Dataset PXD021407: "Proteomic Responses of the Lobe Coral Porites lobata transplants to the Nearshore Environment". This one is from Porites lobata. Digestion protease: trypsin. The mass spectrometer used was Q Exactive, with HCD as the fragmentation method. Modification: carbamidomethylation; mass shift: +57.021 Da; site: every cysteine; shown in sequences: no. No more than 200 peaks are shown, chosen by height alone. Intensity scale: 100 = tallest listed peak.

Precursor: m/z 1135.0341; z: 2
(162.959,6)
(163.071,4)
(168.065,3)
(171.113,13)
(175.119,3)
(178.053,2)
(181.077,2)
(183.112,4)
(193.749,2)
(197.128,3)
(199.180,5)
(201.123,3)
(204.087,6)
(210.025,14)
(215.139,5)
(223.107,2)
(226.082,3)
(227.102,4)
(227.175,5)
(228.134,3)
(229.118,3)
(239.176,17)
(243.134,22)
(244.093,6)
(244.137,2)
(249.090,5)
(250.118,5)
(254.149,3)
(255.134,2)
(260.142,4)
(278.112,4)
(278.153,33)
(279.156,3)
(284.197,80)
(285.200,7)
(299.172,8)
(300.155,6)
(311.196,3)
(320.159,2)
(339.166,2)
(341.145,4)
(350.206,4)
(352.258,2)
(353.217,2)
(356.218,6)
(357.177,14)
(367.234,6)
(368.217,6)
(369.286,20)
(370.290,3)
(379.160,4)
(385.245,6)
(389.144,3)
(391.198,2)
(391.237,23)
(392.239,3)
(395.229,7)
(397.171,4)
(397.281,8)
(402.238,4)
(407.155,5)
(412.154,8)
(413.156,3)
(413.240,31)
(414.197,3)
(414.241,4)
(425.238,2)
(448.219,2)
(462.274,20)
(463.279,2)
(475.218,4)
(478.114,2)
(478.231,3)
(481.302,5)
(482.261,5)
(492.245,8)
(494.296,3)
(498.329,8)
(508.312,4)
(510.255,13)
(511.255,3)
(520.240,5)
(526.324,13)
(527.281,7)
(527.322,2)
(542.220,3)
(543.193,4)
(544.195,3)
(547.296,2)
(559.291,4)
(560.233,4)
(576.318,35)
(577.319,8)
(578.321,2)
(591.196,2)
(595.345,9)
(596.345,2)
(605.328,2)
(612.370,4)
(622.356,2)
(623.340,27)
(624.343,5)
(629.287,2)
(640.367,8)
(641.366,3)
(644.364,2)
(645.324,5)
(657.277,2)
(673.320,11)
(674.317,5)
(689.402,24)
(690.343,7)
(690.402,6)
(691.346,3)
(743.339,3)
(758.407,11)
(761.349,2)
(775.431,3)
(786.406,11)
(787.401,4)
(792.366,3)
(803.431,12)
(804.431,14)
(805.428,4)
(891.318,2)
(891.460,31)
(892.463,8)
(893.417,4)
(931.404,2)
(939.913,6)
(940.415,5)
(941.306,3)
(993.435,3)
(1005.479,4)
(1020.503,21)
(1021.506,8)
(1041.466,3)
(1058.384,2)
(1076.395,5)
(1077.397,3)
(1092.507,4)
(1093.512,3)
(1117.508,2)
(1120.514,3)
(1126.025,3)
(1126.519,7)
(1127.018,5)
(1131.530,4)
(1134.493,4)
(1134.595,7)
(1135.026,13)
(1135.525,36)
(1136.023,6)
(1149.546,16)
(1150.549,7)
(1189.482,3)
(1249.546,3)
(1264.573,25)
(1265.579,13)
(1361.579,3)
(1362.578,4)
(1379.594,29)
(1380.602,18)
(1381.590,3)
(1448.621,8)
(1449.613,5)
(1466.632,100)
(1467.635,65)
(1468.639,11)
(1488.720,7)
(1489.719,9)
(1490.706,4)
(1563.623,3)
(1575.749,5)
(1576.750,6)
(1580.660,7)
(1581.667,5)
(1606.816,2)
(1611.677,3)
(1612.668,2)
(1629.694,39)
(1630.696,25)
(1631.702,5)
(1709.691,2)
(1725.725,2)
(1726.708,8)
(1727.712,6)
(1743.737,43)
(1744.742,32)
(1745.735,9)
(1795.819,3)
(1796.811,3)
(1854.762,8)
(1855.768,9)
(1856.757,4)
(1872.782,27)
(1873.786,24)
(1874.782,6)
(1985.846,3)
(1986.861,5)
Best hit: IGLLENYSDDEESDINALMK
Estimated confidence: high, 99%
Other candidates: none
Calculated mass: 2268.0468 Da
Precursor error: +3.0 ppm
Share of listed intensity explained: 73%
Protein: Angiotensin-converting enzyme (PLOB_00012602, A0ABN8ND60)
Observed mass: 2268.054 Da
Order taken from the database: I1-G2, M19-K20
Ions assigned: y2 278.153, y3 391.237, y4 462.274, y5 576.318, y6 689.402, y7 804.431, y8 891.460, y9 1020.503, y10 1149.546, y11 1264.573, y12 1379.594, y13 1466.632, y14 1629.694, y15 1743.737, y16 1872.782, y17^2 993.435, b2 171.113, b3 284.197, b4 397.281, b5 526.324, b6 640.367, b7 803.431, b9 1005.479, b10 1120.514, b14 1580.660, y2-H2O 260.142, y5-NH3 559.291, y10-H2O 1131.530, y12-NH3 1362.578, y14-H2O 1611.677, y15-H2O 1725.725, y15-NH3 1726.708, y16-H2O 1854.762, y18-NH3^2 1041.466, b5-H2O 508.312, b6-H2O 622.356, b6-NH3 623.340, b7-NH3 786.406, b12-NH3 1361.579, b14-NH3 1563.623, a4 369.286, a5 498.329, a6 612.370, a7 775.431, precursor-H2O^2 1126.025, precursor-NH3^2 1126.519, precursor^2 1135.026, int. LL-CO 199.180, int. DI-CO 201.123, int. LE-CO 215.139, int. EN-H2O 226.082, int. LL 227.175, int. IN 228.134, int. DI 229.118, int. LE 243.134, int. EN 244.093, int. NY-CO 250.118, int. NY 278.112, int. INA 299.172, int. LEN-H2O 339.166, int. LLE 356.218, int. LEN 357.177, int. ENY-H2O 389.144, int. ENY 407.155, int. GLLE 413.240, int. DINA 414.197, int. LENY 520.240, int. LE 13C 244.137, y2 13C 279.156, b3 13C 285.200, a4 13C 370.290, y3 13C 392.239, int. GLLE 13C 414.241, y4 13C 463.279, b5 13C 527.322, y5 13C 577.319, y5 13C2 578.321, b6-NH3 13C 624.343, b6 13C 641.366, y6 13C 690.402, y7 13C 805.428, y8 13C 892.463, y9 13C 1021.506, precursor-NH3^2 13C 1127.018, y10 13C 1150.549, y11 13C 1265.579, y12 13C 1380.602, y13 13C 1467.635, y13 13C2 1468.639, b14 13C 1581.667, y14-H2O 13C 1612.668, y14 13C 1630.696, y14 13C2 1631.702, y15-NH3 13C 1727.712, y15 13C 1744.742, y15 13C2 1745.735, y16-H2O 13C 1855.768, y16-H2O 13C2 1856.757, y16 13C 1873.786, y16 13C2 1874.782